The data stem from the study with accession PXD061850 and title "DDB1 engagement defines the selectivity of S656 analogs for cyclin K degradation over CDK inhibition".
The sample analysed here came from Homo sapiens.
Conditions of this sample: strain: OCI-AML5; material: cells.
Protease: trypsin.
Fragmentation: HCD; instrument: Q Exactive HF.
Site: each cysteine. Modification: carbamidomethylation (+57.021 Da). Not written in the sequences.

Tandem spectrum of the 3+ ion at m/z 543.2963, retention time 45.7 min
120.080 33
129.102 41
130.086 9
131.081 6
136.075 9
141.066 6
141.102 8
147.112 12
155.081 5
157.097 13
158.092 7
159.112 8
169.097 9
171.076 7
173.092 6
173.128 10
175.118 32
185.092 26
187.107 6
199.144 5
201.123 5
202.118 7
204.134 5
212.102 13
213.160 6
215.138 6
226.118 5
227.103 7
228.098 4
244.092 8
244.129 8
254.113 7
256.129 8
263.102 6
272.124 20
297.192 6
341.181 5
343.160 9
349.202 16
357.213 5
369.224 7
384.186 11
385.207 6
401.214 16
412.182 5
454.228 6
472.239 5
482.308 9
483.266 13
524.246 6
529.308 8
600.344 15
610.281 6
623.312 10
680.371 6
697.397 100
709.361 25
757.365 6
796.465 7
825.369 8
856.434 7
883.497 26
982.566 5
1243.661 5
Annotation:
175.118	y1 +R
401.214	y3 +PE
529.308	y4 +K
600.344	y5 +A
697.397	y6 +P
349.202	y6++
796.465	y7 +V
883.497	y8 +S
982.566	y9 +V
1243.661	y12 +SSS
185.092	b2 +[Delta:H(2)C(2)]-TG
272.124	b3 +S
385.207	b4 +I
472.239	b5 +S
158.092	y1-NH3
384.186	y3-NH3
680.371	y6-NH3
254.113	b3-H2O
454.228	b5-H2O
157.097	a2
244.129	a3
357.213	a4
141.102	int(PA-CO)
159.112	int(SV-CO)
169.097	int(PA)
173.128	int(SI-CO)
187.107	int(SV)
201.123	int(SI)
227.103	int(PE)
297.192	int(PAK)
Possible peptides:
  [Delta:H(2)C(2)]-TGSISSSVSVPAKPER - good, 85%
Modifications: an acetaldehyde adduct on the N-terminus; Monoisotopic mass: 1626.8577 Da; Matched intensity: 56%; Backbone bonds with an ion: 12 of 15; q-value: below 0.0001; Organism: Homo sapiens